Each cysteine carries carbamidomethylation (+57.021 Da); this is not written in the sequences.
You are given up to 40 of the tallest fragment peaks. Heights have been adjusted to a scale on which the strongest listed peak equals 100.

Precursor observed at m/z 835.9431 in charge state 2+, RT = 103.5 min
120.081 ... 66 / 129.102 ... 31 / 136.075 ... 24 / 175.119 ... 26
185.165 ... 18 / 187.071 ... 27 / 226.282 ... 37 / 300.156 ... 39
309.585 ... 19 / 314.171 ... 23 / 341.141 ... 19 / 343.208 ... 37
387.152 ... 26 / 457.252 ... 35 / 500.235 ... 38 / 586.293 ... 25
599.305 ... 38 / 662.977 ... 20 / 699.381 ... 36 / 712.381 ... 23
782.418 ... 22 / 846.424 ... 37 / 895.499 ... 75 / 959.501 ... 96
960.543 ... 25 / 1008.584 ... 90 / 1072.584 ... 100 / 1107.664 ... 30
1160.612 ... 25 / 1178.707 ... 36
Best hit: DAIEAVLLM[Oxidation]IENPAR (prob. 0.99)
PTMs: oxidation on M9
Monoisotopic mass: 1669.8709 Da
Precursor mass error: +0.4 ppm
Backbone bonds with an ion: 11 of 14
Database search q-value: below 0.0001
Protein match: NAD-dependent epimerase/dehydratase domain-containing protein (A0A3Q7JP21)
Organism: Solanum lycopersicum
Precursor neutral mass: 1669.872 Da
Ions assigned: y1 175.119, b2 187.071, b3 300.156, int(AIE) 314.171, y3 343.208, y4 457.252, b5 500.235, y5 586.293, b6 599.305, y6 699.381, b7 712.381, y7-CH4SO 782.418, y7 846.424, y8-CH4SO 895.499, y8 959.501, y9-CH4SO 1008.584, y9 1072.584

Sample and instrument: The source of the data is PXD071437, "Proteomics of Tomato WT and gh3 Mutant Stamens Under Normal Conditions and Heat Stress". Sample organism: Solanum lycopersicum. Experimental condition: strain: Micro-Tom; material: stamens from 10 mm floral buds. Proteins were proteolysed with trypsin. These spectra were measured on Q Exactive.